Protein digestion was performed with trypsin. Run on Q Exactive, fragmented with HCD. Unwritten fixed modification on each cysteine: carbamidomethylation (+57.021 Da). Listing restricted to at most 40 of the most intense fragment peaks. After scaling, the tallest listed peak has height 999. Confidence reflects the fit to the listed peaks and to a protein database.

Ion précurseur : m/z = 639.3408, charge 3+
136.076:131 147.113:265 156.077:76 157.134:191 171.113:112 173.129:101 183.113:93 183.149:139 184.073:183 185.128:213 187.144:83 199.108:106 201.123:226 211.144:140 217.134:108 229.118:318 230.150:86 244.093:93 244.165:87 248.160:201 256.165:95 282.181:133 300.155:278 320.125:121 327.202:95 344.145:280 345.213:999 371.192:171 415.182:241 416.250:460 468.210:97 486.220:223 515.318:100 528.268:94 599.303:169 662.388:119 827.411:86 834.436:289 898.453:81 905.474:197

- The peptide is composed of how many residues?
  A total of 19 residues.

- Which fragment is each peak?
  147.113 [y(1)] | 248.160 [y(2)] | 345.213 [y(3)] | 416.250 [y(4)] | 515.318 [y(5)] | 662.388 [y(6)] | 834.436 [y(8)] | 905.474 [y(9)] | 229.118 [b(2)] | 344.145 [b(3)] | 528.268 [b(5)] | 599.303 [b(6)] | 827.411 [b(8)] | 898.453 [b(9)] | 230.150 [y(2)-H2O] | 327.202 [y(3)-H2O] | 201.123 [a(2)] | 157.134 [int(LA-CO)] | 171.113 [int(VA)] | 185.128 [int(LA)] | 199.108 [int(PT)] | 244.093 [int(AGD)] | 256.165 [int(LAA)] | 300.155 [int(DLA)] | 320.125 [int(GDF)] | 371.192 [int(DLAA)] | 415.182 [int(DDLA)]

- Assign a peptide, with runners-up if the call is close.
  IDDLAALDALAGDFVAPTK (prob. 99%)

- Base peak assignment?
  Peak at m/z 345.213, assigned y(3): the last 3 residues (PTK), charge 1+.

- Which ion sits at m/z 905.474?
  Peak m/z 905.474 -> y(9): the last 9 residues (AGDFVAPTK), charge 1+.